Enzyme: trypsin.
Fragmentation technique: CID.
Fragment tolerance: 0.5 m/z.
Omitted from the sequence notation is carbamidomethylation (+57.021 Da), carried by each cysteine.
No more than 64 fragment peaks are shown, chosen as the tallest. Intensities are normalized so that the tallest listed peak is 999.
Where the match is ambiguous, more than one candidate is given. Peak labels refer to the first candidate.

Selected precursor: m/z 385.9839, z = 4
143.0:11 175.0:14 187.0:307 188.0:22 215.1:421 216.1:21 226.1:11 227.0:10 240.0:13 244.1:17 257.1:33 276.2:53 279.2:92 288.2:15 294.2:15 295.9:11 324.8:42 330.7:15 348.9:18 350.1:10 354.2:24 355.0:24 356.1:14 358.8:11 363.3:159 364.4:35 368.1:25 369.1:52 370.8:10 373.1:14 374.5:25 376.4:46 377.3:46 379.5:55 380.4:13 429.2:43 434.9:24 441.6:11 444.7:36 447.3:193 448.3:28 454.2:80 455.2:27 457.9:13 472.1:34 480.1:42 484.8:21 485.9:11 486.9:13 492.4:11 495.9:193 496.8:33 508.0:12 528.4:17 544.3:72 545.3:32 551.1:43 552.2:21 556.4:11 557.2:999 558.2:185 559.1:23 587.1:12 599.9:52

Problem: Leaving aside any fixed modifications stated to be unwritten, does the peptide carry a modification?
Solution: Nope.

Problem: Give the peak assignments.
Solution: {"y4": 472.1, "y8²⁺": 447.3, "y9²⁺ +P": 495.9, "y10²⁺ +P": 544.3, "y10³⁺": 363.3, "b3 +KPE": 355.0}

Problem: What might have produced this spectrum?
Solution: KPEVPPPKVPEVPK (very high)